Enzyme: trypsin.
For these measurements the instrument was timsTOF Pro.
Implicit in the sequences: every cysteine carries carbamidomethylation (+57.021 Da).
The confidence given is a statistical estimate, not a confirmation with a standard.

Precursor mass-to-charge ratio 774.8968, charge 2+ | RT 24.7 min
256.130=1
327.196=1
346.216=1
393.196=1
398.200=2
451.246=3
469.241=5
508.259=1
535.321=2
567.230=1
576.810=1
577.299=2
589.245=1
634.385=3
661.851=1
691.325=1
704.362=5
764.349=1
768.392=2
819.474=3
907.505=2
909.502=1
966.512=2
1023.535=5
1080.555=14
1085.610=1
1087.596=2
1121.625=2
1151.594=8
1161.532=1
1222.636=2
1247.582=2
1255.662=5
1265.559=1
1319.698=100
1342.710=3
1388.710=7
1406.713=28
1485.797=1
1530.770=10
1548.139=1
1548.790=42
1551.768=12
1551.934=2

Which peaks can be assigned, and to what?
535.32 [y5]; 634.39 [y6]; 819.47 [y8]; 966.51 [y9]; 1023.54 [y10]; 1080.56 [y11]; 1151.59 [y12]; 1222.64 [y13]; 1319.70 [y14]; 1406.71 [y15]; 398.20 [b5]; 469.24 [b6]; 1161.53 [b13]; 1087.60 [y12-CH4SO]; 1342.71 [y15-CH4SO]; 1388.71 [y15-H2O]; 508.26 [b7-H2O]; 1548.79 [precursor]; 256.13 [int ASP]

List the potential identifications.
1. AASPAAGGM[Oxidation]ANVFAGIK	99%

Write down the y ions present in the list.
y5, y6, y8, y9, y10, y11, y12, y13, y14 and y15.